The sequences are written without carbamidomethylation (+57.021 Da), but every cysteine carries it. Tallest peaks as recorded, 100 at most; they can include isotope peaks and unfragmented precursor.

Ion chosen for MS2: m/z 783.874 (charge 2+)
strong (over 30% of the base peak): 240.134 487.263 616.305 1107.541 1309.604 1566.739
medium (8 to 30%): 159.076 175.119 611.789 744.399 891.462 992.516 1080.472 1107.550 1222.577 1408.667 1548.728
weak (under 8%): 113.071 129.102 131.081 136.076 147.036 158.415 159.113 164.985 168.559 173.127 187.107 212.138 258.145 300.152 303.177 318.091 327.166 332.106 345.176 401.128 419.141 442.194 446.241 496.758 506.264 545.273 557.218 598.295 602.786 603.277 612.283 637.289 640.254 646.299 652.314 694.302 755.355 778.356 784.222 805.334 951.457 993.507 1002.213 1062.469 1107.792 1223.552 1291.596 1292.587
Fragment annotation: [(175.119, "y1+ +R"), (303.177, "y2+ +Q"), (487.263, "y4+ +PS"), (616.305, "y5+ +E"), (744.399, "y6+ +K"), (891.462, "y7+ +F"), (446.241, "y7++"), (992.516, "y8+ +T"), (496.758, "y8++"), (1107.541, "y9+ +D"), (1222.577, "y10+ +N[+0.9840]"), (611.789, "y10++"), (1309.604, "y11+ +S"), (1408.667, "y12+ +V"), (755.355, "y13++ +T"), (159.076, "b2+ +GT"), (258.145, "b3+ +V"), (345.176, "b4+ +S"), (598.295, "y5-H2O+"), (545.273, "y9-H2O++"), (602.786, "y10-H2O++"), (603.277, "y10-NH3++"), (1291.596, "y11-H2O+"), (1292.587, "y11-NH3+"), (646.299, "y11-H2O++"), (240.134, "b3-H2O+"), (327.166, "b4-H2O+"), (442.194, "b5-H2O+"), (557.218, "b6-H2O+"), (805.334, "b8-H2O+"), (1062.469, "b10-H2O+"), (131.081, "a2+"), (1566.739, "precursor+"), (159.113, "internal-VS-CO"), (187.107, "internal-VS"), (318.091, "internal-SN[+0.9840]D"), (332.106, "internal-N[+0.9840]DT"), (419.141, "internal-SN[+0.9840]DT"), (506.264, "internal-TFKE")]
Sequences that fit:
- GTVSN[+0.9840]DTFKEPSQR (0.99)
PTMs: deamidation on N5; Elemental formula: C65H103N19O26; Calculated mass: 1565.7322 Da; Share of listed intensity explained: 86%; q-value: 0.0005; Organism: Verticillium dahliae; Measured neutral mass: 1565.733 Da; Residues whose order the peaks leave open: P11-S12

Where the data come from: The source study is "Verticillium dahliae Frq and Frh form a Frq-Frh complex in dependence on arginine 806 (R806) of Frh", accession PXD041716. organism=Verticillium dahliae JR2. Experimental condition: strain: JR2; material: mycelium; medium: simulated xylem medium; time: 2 days; extract: GFP pull-down eluate. Digestion protease: trypsin. Tandem mass spectra were obtained on Q Exactive HF. Charge deconvolution was applied to those fragments whose charge was readable.